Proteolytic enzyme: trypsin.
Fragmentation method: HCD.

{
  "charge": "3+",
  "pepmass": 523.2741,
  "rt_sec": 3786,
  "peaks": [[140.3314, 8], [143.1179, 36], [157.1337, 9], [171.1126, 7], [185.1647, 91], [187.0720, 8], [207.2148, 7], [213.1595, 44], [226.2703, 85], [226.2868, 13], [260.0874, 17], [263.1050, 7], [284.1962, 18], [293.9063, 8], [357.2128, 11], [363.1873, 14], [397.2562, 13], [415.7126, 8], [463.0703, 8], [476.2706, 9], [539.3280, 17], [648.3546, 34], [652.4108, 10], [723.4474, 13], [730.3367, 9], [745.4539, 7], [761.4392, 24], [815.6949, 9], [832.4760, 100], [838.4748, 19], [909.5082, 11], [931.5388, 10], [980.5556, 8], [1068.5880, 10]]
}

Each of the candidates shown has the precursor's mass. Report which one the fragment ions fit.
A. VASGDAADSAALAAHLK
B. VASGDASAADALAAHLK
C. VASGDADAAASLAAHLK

The answer is B, VASGDASAADALAAHLK. b and y ions with a match: 5 for A, 9 for B and 4 for C.

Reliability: 99%
Labelled peaks:
143.1179: a2
838.4748: y8
539.3280: y5
260.0874: internal SGD
723.4474: y7
397.2562: y3
909.5082: y9
652.4108: y6
730.3367: b9
980.5556: y10
171.1126: b2